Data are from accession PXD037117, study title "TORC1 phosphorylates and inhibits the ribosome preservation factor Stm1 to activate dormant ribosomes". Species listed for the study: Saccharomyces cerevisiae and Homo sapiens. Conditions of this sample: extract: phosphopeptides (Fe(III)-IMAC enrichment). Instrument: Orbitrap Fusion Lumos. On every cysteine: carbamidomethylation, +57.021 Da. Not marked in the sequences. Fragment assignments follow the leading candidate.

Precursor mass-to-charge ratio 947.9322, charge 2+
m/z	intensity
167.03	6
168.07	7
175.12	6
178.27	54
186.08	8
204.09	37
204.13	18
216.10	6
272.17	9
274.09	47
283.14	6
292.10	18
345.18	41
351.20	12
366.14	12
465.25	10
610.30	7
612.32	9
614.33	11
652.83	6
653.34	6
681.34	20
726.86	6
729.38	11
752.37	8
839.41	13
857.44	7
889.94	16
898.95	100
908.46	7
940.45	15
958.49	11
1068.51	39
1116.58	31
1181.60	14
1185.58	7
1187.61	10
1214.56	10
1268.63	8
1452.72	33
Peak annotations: y2 = 204.13; y3 = 351.20; y4 = 465.25; y5 = 612.32; b3 = 345.18; b7 = 729.38; b9 = 857.44; b10 = 958.49; y6-H3PO4 = 681.34; y7-H3PO4 = 752.37; y11-H3PO4 = 1068.51; y12-H3PO4 = 1181.60; y13-H3PO4 = 1268.63; y15-H3PO4 = 1452.72; y15-H3PO4^2 = 726.86; b13-H3PO4 = 1185.58; precursor-H3PO4^2 = 898.95
Possible identities:
1. KTDPSSLGATSAS[Phospho]FNFGK	very high
Theoretical neutral mass: 1893.8510 Da; Bond coverage: 8 of 17; Measured neutral mass: 1893.850 Da; Order taken from the database: K1-D3, P4-L7, G8-A9, S11-S13, G17-K18